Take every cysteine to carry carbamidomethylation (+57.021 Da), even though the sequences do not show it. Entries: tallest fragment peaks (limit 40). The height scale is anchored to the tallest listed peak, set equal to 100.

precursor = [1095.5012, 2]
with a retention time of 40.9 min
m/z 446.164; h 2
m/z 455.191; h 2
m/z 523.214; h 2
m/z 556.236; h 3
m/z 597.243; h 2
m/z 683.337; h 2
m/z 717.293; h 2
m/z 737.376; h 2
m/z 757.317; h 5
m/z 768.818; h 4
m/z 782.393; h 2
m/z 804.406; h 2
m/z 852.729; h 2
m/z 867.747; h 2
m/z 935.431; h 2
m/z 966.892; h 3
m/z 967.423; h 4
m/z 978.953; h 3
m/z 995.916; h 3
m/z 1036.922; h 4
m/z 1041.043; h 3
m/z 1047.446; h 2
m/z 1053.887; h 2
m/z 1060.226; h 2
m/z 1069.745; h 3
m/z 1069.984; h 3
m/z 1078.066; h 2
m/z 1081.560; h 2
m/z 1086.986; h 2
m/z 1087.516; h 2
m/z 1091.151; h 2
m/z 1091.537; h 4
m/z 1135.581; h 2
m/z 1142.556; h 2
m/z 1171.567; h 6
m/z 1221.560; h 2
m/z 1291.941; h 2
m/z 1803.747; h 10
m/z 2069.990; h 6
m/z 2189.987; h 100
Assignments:
y8: 804.406
b7: 757.317
prec-NH3²⁺: 1086.986
prec: 2189.987
Rank 1: FSSSGYQGETDLNDAITEAGK, toss-up
Neutral mass: 2188.988 Da

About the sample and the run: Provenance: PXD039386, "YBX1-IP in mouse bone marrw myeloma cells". Organism(s): Mus musculus. Sample details: material: bone marrow myeloma cells; treatment: immunoprecipitation with anti-YBX1 antibody; extract: YBX1 immunoprecipitate, in-gel trypsin digest. Digestion was done with trypsin. Acquired on Q Exactive HF with CID.